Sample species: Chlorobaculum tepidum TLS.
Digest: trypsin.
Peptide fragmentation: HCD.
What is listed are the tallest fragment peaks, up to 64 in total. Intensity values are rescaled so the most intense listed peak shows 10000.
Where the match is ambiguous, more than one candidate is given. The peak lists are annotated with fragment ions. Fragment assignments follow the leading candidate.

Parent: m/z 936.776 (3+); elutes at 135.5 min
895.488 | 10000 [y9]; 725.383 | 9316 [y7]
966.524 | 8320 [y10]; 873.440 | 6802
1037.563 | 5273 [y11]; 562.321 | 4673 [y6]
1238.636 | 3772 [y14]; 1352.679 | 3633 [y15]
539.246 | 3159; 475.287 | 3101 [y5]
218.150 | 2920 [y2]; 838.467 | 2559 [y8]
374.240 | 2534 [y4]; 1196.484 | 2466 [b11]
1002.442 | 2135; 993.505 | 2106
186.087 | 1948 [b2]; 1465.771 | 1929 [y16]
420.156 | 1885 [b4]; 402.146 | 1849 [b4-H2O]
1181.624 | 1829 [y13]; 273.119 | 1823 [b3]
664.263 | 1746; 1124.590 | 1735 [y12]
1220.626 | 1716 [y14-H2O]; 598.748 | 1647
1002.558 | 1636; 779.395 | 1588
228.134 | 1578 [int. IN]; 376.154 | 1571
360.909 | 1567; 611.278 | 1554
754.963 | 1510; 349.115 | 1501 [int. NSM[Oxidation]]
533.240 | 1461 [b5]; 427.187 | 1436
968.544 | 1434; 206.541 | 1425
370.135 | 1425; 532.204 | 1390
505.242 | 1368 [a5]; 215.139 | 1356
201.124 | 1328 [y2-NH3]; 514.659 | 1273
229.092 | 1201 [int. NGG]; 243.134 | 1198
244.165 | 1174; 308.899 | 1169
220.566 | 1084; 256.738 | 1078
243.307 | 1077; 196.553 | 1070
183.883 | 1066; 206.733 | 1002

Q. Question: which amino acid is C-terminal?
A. It is lysine (K).

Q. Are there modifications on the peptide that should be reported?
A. Yes. On the peptide: oxidation on M4.

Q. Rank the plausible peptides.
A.
- ANSM[Oxidation]LSFEENGFINGGSAAGIYSTGVAK [99%]

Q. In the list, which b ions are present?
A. b2, b3, b4, b5 and b11.

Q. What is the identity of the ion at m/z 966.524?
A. Peak at m/z 966.524, assigned y10: the last 10 residues (AGIYSTGVAK), charge 1+.